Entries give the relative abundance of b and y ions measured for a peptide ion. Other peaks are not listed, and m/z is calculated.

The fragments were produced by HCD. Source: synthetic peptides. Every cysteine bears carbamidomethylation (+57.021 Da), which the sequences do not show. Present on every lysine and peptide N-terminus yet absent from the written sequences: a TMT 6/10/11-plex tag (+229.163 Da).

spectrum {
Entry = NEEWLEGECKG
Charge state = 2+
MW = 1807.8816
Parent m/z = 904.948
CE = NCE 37
#mz, norm. int., label
344.213, 5151, b1
433.297, 2424, y2
473.256, 5757, b2
593.328, 4243, y3
602.298, 10000, b3
722.370, 1212, y4
779.392, 6060, y5
788.378, 5454, b4
867.432, 909, b10^2
901.462, 3030, b5
908.435, 3940, y6
1021.519, 3030, y7
1030.504, 2727, b6
1087.526, 606, b7
1207.598, 1515, y8
1216.568, 909, b8
1336.641, 909, y9
}

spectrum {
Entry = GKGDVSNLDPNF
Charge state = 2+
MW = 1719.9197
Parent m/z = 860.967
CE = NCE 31
#mz, norm. int., label
280.129, 300, y2
377.182, 1801, y3
492.209, 300, y4
501.803, 100, b6^2
558.824, 500, b7^2
615.366, 800, b8^2
672.880, 10000, b9^2
721.406, 200, b10^2
778.428, 900, b11^2
816.498, 400, b4
915.566, 100, b5
1002.598, 100, b6
1116.641, 300, b7
1229.725, 300, b8
1344.752, 1899, b9
}

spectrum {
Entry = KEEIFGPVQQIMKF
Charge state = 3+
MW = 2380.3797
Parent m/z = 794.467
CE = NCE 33
#mz, norm. int., label
166.086, 300, y1
294.218, 300, b1^2
358.739, 1200, b2^2
423.260, 7798, b3^2
479.802, 5000, b4^2
512.297, 300, y6^2
523.344, 4800, y2
553.337, 6099, b5^2
581.847, 10000, b6^2
587.428, 700, b1
610.357, 900, y8^2
630.374, 3799, b7^2
638.868, 600, y9^2
654.385, 9102, y3
679.908, 7500, b8^2
712.402, 700, y10^2
716.471, 400, b2
743.937, 6001, b9^2
767.469, 5601, y4
807.966, 4600, b10^2
845.513, 1500, b3
864.508, 1300, b11^2
895.527, 3501, y5
930.029, 200, b12^2
958.597, 1700, b4
1023.586, 2400, y6
1105.666, 2000, b5
1122.654, 500, y7
1162.687, 1899, b6
1219.707, 600, y8
1259.740, 400, b7
1276.729, 800, y9
1358.808, 600, b8
1423.797, 200, y10
1486.867, 200, b9
}

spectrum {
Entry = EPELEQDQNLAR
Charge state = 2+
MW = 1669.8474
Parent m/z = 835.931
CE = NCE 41
#mz, norm. int., label
175.119, 6401, y1
246.156, 1400, y2
359.213, 10000, b1
456.266, 2200, b2
473.283, 1100, y4
585.308, 5601, b3
601.342, 9902, y5
698.392, 3501, b4
716.369, 1000, y6
844.427, 2200, y7
955.493, 900, b6
973.470, 1000, y8
1070.520, 1801, b7
1086.554, 1700, y9
1198.579, 400, b8
1215.596, 600, y10
1312.622, 4700, b9
}

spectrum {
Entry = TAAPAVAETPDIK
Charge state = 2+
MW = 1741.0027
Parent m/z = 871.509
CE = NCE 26
#mz, norm. int., label
331.218, 1200, b1
376.276, 2000, y1
402.255, 2400, b2
473.292, 10000, b3
489.360, 6499, y2
570.345, 200, b4
635.366, 700, y10^2
641.382, 1100, b5
670.885, 200, y11^2
701.440, 3101, y4
740.450, 2300, b6
802.487, 1400, y5
811.488, 900, b7
931.530, 800, y6
940.530, 1300, b8
1002.567, 1899, y7
1041.578, 1400, b9
1101.635, 400, y8
1253.657, 1400, b11
1269.725, 2900, y10
1340.762, 300, y11
1366.742, 300, b12
1411.799, 200, y12
}

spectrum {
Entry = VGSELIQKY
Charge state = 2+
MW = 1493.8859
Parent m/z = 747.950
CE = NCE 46
#mz, norm. int., label
182.081, 100, y1
329.239, 2500, b1
386.260, 1899, b2
473.292, 2300, b3
539.339, 1899, y2
602.335, 10000, b4
667.398, 1500, y3
715.419, 4700, b5
780.482, 700, y4
828.503, 1400, b6
893.566, 300, y5
956.561, 600, b7
1166.662, 200, y8
}

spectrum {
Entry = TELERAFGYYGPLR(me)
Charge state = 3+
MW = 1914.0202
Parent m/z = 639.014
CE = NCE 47
#mz, norm. int., label
189.135, 10000, y1
200.139, 200, y3^2
302.219, 400, y2
331.218, 1700, b1
399.271, 600, y3
429.748, 1000, b5^2
456.293, 2400, y4
460.260, 6299, b2
538.801, 300, b7^2
567.311, 2000, b8^2
573.345, 3101, b3
607.327, 400, y10^2
619.356, 1500, y5
648.843, 1600, b9^2
702.387, 2000, b4
728.391, 300, y12^2
730.375, 900, b10^2
758.885, 700, b11^2
782.420, 500, y6
839.441, 1400, y7
858.488, 100, b5
986.509, 700, y8
1057.547, 900, y9
1133.615, 100, b8
1296.679, 200, b9
}

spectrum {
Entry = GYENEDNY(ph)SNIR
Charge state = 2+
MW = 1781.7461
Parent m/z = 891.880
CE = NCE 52
#mz, norm. int., label
175.119, 10000, y1
287.192, 9902, b1
288.203, 2800, y2
402.246, 1000, y3
450.255, 5000, b2
489.278, 800, y4
579.298, 4700, b3
693.341, 3201, b4
822.383, 1100, b5
846.351, 800, y6
937.410, 2100, b6
1051.453, 600, b7
}

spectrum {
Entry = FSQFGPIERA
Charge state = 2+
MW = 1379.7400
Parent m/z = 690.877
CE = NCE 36
#mz, norm. int., label
246.156, 5200, y2
375.199, 800, y3
377.239, 5698, b1
464.271, 2900, b2
488.283, 100, y4
585.336, 1400, y5
592.329, 6299, b3
642.357, 3401, y6
646.353, 3999, b9^2
739.398, 3501, b4
789.425, 2600, y7
796.419, 10000, b5
893.472, 400, b6
917.484, 1200, y8
1004.516, 4900, y9
1006.556, 2100, b7
1135.599, 1700, b8
}

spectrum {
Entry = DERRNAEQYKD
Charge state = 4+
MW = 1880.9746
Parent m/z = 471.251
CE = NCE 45
#mz, norm. int., label
134.045, 700, y1
300.833, 200, b5^3
315.674, 300, b3^2
324.512, 300, b6^3
345.197, 10000, b1
367.526, 700, b7^3
393.725, 400, b4^2
410.213, 600, b8^3
450.746, 200, b5^2
474.240, 900, b2
486.265, 200, b6^2
491.303, 4299, y2
513.269, 1100, y10^3
550.786, 2300, b7^2
614.815, 500, b8^2
654.366, 1300, y3
696.347, 700, b9^2
782.425, 200, y4
}

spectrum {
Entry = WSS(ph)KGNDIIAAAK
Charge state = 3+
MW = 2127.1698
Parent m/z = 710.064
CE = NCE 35
#mz, norm. int., label
376.276, 6299, y1
416.250, 2500, b1
447.313, 4199, y2
465.795, 500, y7^2
503.282, 1000, b2
518.350, 5298, y3
589.387, 10000, y4
657.318, 5801, b7^2
702.471, 5400, y5
713.860, 1400, b8^2
729.956, 2700, y10^2
770.402, 1400, b9^2
805.921, 700, b10^2
815.555, 5698, y6
930.582, 800, y7
1101.646, 700, y9
}

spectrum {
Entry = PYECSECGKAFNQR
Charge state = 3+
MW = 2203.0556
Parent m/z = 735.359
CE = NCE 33
#mz, norm. int., label
175.119, 8198, y1
303.178, 1700, y2
417.220, 1400, y3
490.286, 2700, b2
496.796, 1000, y6^2
525.306, 2500, y7^2
564.289, 1899, y4
605.322, 10000, y8^2
619.329, 6001, b3
635.326, 2700, y5
669.843, 1200, y9^2
713.359, 3501, y10^2
779.360, 2500, b4
785.376, 6401, b9^2
793.374, 7598, y11^2
820.894, 5601, b10^2
857.896, 3301, y12^2
866.392, 1000, b5
894.428, 3701, b11^2
939.427, 2300, y13^2
951.450, 4399, b12^2
995.434, 3501, b6
1015.479, 8198, b13^2
1049.605, 800, y7
1209.636, 700, y8
}